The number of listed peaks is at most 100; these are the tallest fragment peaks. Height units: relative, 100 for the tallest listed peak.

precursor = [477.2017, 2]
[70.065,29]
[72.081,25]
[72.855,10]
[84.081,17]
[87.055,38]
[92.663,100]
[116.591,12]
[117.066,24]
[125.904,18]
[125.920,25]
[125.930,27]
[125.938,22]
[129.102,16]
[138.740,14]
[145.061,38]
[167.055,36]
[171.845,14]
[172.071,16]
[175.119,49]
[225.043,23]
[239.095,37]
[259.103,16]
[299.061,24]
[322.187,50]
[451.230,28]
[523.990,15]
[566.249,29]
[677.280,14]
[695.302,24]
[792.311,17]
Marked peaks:
87.055 imm. N
117.066 a2
145.061 b2
175.119 y1
259.103 b3
322.187 y2
451.230 y3
695.302 y5
792.311 y6-NH3
Peptide: SGNEDEFR, almost certain
Mods: none
Elemental formula: C38H56N12O17
Calculated monoisotopic mass: 952.3886 Da
Precursor error: +0.2 ppm
Share of listed intensity explained: 35%

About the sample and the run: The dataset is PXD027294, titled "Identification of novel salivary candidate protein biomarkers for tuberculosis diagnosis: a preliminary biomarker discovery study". The biological source of the sample is Homo sapiens. Sample conditions: material: saliva. Enzyme used for proteolysis: trypsin. Data were collected with HCD fragmentation on Q Exactive.